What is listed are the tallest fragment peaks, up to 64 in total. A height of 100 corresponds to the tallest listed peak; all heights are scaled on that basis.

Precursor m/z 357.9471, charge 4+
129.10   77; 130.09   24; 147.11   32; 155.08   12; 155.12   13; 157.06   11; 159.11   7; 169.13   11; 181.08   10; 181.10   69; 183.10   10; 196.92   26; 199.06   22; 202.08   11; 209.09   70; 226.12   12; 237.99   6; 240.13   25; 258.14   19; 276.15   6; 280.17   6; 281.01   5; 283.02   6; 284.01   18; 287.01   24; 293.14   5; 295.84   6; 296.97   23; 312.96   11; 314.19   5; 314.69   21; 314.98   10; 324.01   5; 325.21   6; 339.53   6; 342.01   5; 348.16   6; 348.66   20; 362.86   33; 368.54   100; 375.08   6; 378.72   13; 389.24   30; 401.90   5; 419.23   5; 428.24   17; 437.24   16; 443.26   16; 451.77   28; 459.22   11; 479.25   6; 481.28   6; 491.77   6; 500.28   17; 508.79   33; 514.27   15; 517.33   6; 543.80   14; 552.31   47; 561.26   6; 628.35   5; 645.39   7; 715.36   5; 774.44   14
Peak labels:
| m/z | ion |
|---|---|
| 147.11 | y1 +K |
| 276.15 | y2 +E |
| 389.24 | y3 +L |
| 517.33 | y4 +K |
| 645.39 | y5 +Q |
| 774.44 | y6 +E |
| 451.77 | y7^2+ +K |
| 508.79 | y8^2+ +N |
| 339.53 | y8^3+ |
| 552.31 | y9^2+ +S |
| 368.54 | y9^3+ |
| 129.10 | y1-H2O |
| 130.09 | y1-NH3 |
| 258.14 | y2-H2O |
| 314.19 | y5-H2O^2+ |
| 314.69 | y5-NH3^2+ |
| 378.72 | y6-H2O^2+ |
| 443.26 | y7-NH3^2+ |
| 500.28 | y8-NH3^2+ |
| 543.80 | y9-NH3^2+ |
| 209.09 | b2-H2O |
| 202.08 | int. SN |
| 459.22 | int. SNKE |
Proposed sequence: EPVSNKEQKLEK
How sure: 99%
Chemical formula: C61H105N17O22
Mass error: -1.9 ppm
From protein: Beta-taxilin (TXLNB, Q8N3L3)
Residues: 124-135
Measured neutral mass: 1427.759 Da
Order taken from the database: E1-V3

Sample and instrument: organism=Homo sapiens. The proteins had been digested by trypsin. Precursor fragmentation: HCD.